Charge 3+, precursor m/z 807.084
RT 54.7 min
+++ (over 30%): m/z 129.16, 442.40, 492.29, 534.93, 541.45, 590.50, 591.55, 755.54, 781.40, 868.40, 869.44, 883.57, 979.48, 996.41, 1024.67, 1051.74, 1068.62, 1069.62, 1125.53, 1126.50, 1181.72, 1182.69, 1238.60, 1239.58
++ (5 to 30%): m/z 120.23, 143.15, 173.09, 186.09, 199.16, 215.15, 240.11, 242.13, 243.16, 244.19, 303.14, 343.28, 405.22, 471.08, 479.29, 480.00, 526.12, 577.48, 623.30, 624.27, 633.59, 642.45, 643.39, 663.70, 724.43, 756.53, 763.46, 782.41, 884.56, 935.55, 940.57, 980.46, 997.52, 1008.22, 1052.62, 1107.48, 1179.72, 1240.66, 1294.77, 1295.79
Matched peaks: [(129.16, "y1-H2O"), (343.28, "b2"), (405.22, "y5"), (442.40, "b3 or b7++"), (471.08, "b8++"), (492.29, "y6"), (534.93, "b9++"), (541.45, "b4"), (591.55, "b10++"), (623.30, "y7"), (642.45, "b5"), (724.43, "y8"), (755.54, "b6"), (756.53, "b6 isotope"), (763.46, "y9-H2O"), (781.40, "y9"), (782.41, "y9 isotope"), (868.40, "y10"), (869.44, "y10 isotope"), (883.57, "b7"), (884.56, "b7 isotope"), (940.57, "b8"), (996.41, "y11"), (997.52, "y11 isotope"), (1008.22, "b18++"), (1068.62, "b9"), (1069.62, "b9 isotope"), (1107.48, "y12-H2O"), (1125.53, "y12"), (1126.50, "y12 isotope"), (1181.72, "b10"), (1182.69, "b10 isotope"), (1238.60, "y13"), (1239.58, "y13 isotope"), (1294.77, "b11"), (1295.79, "b11 isotope")]
Candidates, best first: {"WRVVTLQGQIIEQSGTMSGGGSK": "very high"}
Share of listed intensity explained: 71%
Bond coverage: 16 of 22
Protein: Structural maintenance of chromosomes protein 4 (Smc4, Q8CG47)
Location: 733-755

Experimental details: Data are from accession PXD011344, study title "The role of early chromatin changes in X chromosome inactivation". Sample origin: Mus musculus. Experimental condition: strain: TX1072 female embryonic stem cell line or derived clone; material: embryonic stem cell nuclear extract; extract: anti-FLAG immunoprecipitation, on-bead digest. Digestion of the proteins employed trypsin. Precursors were fragmented using HCD; instrument: Orbitrap Fusion. Fragment m/z values are accurate only to about 0.5.